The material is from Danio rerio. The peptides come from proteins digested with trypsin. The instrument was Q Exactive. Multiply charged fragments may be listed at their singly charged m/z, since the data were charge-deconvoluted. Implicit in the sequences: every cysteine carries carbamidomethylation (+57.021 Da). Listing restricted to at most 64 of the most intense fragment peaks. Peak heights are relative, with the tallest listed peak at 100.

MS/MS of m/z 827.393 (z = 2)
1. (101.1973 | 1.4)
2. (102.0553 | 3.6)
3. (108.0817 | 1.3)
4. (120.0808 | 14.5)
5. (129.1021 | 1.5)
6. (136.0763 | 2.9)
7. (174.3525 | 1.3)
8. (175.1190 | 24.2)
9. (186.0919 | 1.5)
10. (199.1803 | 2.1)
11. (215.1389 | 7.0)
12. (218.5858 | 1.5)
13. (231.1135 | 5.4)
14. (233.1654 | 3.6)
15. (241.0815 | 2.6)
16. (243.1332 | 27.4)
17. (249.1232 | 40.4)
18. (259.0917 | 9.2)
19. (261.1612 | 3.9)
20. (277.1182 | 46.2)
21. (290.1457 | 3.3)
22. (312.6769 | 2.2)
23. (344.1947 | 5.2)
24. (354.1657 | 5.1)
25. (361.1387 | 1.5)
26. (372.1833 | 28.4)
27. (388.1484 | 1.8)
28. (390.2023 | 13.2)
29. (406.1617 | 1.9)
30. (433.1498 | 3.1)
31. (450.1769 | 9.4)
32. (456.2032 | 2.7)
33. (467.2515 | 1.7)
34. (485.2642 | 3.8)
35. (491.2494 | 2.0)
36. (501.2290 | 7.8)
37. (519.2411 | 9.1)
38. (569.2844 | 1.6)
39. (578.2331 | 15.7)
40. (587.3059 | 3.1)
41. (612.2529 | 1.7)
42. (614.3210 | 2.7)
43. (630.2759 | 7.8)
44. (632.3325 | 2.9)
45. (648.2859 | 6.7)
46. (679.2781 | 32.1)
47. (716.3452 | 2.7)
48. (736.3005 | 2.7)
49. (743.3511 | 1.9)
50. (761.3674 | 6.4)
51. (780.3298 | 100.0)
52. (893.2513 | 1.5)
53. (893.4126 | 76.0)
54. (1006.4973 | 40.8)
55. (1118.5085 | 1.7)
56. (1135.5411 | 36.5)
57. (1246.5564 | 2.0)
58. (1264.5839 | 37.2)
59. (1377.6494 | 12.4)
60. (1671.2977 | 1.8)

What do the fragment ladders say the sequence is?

The 2+ precursor ion, m/z 827.393, has neutral mass 1652.771 Da.

y series, read from the C-terminus, starting from water plus a proton (19.018):
y1 175.1190: +156.1012 = R
y2 290.1457: +115.0267 = D
y3 450.1769: +160.0312 = C(+57.02)
y4 578.2331: +128.0562 = Q
y5 679.2781: +101.0450 = T
y6 780.3298: +101.0517 = T
y7 893.4126: +113.0828 = L/I
y8 1006.4973: +113.0847 = L/I
y9 1135.5411: +129.0438 = E
y10 1264.5839: +129.0428 = E
Last y -> MH+ (whole peptide): 389.19 = an unassigned stretch

b series, read from the N-terminus, beginning at a proton (1.007):
b2 277.1182: +276.1109 = perhaps E + F (order unknown)
b3 390.2023: +113.0841 = L/I
b4 519.2411: +129.0388 = E
b5 648.2859: +129.0448 = E
b6 761.3674: +113.0815 = L/I

These steps get as far as <gap 276.1109>LEELLTTQCDR, leaving the gaps open. L = Leu or Ile.

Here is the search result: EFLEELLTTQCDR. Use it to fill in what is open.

- EF: calculated 276.111, observed 276.1109
The whole peptide comes to 1652.772 Da, against 1652.771 measured.

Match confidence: almost certain, 99%
Peak labels: y(6) at 780.3298, y(7) at 893.4126, b(2) at 277.1182, y(8) at 1006.4973, a(2) at 249.1232, y(10) at 1264.5839, y(9) at 1135.5411, y(5) at 679.2781, internal-LE at 243.1332, y(1) at 175.1190, y(4) at 578.2331, immonium F at 120.0808, b(3) at 390.2023, y(3) at 450.1769, internal-EE at 259.0917, b(4) at 519.2411, b(4)-H2O at 501.2290, b(5)-H2O at 630.2759, internal-LT at 215.1389, b(5) at 648.2859, b(6) at 761.3674, internal-FL at 261.1612, a(1) at 102.0553, internal-FL-CO at 233.1654, y(2) at 290.1457, y(3)-NH3 at 433.1498, internal-EE-H2O at 241.0815, a(4) at 491.2494, y(9)-NH3 at 1118.5085